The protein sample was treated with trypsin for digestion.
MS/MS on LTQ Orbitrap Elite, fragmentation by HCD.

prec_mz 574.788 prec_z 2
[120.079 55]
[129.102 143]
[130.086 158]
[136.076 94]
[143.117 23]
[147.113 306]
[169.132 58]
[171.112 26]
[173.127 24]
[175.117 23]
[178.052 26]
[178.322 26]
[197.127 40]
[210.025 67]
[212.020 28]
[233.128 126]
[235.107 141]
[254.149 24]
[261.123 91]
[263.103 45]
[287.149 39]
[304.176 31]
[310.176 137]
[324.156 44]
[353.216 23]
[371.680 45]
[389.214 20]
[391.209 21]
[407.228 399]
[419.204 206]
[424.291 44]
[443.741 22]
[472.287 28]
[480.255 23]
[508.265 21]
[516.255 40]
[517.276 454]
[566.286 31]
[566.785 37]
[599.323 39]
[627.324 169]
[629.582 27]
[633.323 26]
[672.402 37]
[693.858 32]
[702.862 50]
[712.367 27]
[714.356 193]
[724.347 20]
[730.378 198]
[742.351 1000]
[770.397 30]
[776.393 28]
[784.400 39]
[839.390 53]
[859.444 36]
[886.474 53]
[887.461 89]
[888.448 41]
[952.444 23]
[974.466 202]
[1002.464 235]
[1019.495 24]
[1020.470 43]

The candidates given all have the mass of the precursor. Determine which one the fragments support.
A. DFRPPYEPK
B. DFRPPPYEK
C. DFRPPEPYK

C
Matched b and y ions by option: 10 for A, 10 for B and 14 for C.

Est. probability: 99%
Explained peaks: F immonium = 120.079, y(1)-H2O = 129.102, y(1)-NH3 = 130.086, Y immonium = 136.076, y(1) = 147.113, internal PY-CO = 233.128, a(2) = 235.107, internal PY = 261.123, b(2) = 263.103, internal FR = 304.176, y(2) = 310.176, internal PPE = 324.156, b(6)(2+) = 371.680, y(3)-H2O = 389.214, a(3) = 391.209, y(3) = 407.228, b(3) = 419.204, y(7)(2+) = 443.741, internal RPPE = 480.255, y(8)-H2O(2+) = 508.265, b(4) = 516.255, y(8)(2+) = 517.276, y(5) = 633.323, y(6)-H2O = 712.367, a(6) = 714.356, b(6)-H2O = 724.347, y(6) = 730.378, b(6) = 742.351, y(7) = 886.474, a(8) = 974.466, b(8) = 1002.464